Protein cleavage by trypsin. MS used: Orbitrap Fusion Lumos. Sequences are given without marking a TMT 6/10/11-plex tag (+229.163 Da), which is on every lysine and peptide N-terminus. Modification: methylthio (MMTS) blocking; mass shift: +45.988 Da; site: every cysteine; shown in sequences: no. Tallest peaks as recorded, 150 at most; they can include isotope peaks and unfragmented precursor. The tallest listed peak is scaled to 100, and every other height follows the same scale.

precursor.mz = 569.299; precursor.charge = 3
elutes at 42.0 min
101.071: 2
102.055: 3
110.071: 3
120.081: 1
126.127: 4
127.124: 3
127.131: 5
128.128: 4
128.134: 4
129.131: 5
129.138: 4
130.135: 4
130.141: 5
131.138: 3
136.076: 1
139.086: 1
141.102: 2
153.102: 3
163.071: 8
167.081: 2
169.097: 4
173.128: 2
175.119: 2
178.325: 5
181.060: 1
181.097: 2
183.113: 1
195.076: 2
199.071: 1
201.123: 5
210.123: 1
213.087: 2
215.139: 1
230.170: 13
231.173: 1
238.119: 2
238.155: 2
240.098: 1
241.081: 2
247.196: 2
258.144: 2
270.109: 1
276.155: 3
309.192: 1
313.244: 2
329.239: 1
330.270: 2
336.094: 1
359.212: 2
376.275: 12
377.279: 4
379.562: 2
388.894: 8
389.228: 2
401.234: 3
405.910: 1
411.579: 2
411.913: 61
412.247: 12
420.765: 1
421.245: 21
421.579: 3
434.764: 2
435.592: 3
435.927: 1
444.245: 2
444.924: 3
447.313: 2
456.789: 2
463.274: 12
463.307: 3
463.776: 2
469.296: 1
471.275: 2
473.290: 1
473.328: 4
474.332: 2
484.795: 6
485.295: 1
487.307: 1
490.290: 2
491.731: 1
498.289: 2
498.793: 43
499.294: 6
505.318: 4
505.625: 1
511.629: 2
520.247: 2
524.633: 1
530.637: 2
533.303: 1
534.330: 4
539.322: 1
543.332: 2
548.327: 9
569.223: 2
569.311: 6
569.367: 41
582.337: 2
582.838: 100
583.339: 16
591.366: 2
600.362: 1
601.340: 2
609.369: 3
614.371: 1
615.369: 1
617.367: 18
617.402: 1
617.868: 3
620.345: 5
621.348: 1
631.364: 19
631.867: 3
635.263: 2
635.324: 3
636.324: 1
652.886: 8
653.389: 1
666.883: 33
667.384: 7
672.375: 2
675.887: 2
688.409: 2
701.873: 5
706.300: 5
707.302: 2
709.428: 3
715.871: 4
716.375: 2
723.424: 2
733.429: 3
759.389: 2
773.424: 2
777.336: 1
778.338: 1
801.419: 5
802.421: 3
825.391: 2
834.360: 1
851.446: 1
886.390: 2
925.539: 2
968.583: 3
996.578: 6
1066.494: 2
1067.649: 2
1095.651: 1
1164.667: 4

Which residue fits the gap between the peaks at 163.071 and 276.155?
The gap comes to 113.084. The residue that fits is leucine or isoleucine (L/I), residue mass 113.084.

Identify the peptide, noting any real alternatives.
- RPAGGSLGAVS(ph)PALSG, probability 0.99

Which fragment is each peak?
tag reporter 126.127; tag reporter 127.124; tag reporter 127.131; tag reporter 128.128; tag reporter 128.134; tag reporter 129.131; tag reporter 129.138; tag reporter 130.135; tag reporter 130.141; tag reporter 131.138; PA-CO internal 141.102; y2 163.071; PA internal 169.097; SL-CO internal 173.128; SL-H2O internal 183.113; SL internal 201.123; cleaved tag 230.170; cleaved tag isotope 231.173; y3-H2O 258.144; y3 276.155; S(ph)PA internal 336.094; b7 2+ 434.764; y5 444.245; b8 2+ 463.274; b8 2+ isotope 463.776; b9 2+ 498.793; b9 2+ isotope 499.294; b10-H2O 2+ 539.322; b10 2+ 548.327; b11-H3PO4 2+ 582.838; b11-H3PO4 2+ isotope 583.339; b12-H3PO4 2+ 631.364; b12-H3PO4 2+ isotope 631.867; b13-H3PO4 2+ 666.883; b13-H3PO4 2+ isotope 667.384; b13 2+ 715.871; b13 2+ isotope 716.375; b14-H3PO4 2+ 723.424; b8 925.539; a9 968.583; b9 996.578; a10 1067.649; b10 1095.651; b11-H3PO4 1164.667

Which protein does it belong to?
Ras-related protein Rab-12 (Rab12, P35283), residues 10 to 25.